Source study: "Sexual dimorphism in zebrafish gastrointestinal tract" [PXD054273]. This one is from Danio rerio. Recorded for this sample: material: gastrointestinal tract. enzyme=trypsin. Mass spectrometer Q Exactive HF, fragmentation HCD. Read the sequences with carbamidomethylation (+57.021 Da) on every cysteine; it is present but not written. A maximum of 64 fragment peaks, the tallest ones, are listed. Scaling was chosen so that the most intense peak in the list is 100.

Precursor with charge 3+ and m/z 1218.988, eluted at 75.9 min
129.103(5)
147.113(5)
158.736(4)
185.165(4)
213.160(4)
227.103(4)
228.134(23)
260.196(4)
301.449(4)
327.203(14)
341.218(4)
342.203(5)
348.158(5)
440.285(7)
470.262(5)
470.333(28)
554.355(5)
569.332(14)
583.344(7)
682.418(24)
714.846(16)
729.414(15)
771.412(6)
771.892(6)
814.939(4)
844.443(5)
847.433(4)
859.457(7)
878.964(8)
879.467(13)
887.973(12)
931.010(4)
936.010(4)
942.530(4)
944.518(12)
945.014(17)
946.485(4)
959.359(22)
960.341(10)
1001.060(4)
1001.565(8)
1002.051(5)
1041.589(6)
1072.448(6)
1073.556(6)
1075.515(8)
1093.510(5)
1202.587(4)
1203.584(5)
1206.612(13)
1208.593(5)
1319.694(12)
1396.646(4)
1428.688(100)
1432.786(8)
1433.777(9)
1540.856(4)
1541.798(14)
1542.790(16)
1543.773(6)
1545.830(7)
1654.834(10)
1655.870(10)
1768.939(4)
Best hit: VQVLELPYVKEELSM(ox)LILLPEETQDGSDPLLK 0.99
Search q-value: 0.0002
Organism: Danio rerio
Neutral mass: 3653.942 Da
Order taken from the database: V1-Q2, P7-Y8, K10-L13, S14-M15, P20-E21, T23-Q24, G26-D28, P29-L30
What each peak is: 129.103 = y1-18, 147.113 = y1, 185.165 = int. VL-28, 213.160 = int. VL, 227.103 = int. PE, 228.134 = b2, 260.196 = y2, 327.203 = b3, 341.218 = int. QVL, 342.203 = int. VLE, 348.158 = int. LSM(ox), 440.285 = b4, 470.262 = int. QVLE, 470.333 = y4, 569.332 = b5, 682.418 = b6, 714.846 = y13^2, 729.414 = y7, 844.443 = y8, 878.964 = b15-18^2, 879.467 = b15-17^2, 887.973 = b15^2, 936.010 = b16-17^2, 942.530 = b8, 944.518 = b16^2, 945.014 = b16^2+i, 1001.060 = b17^2, 1001.565 = b17^2+i, 1041.589 = b9, 1073.556 = y10, 1202.587 = y11, 1203.584 = y11+i, 1428.688 = y13, 1540.856 = b13, 1541.798 = y14, 1542.790 = y14+i, 1654.834 = y15, 1655.870 = y29-18^2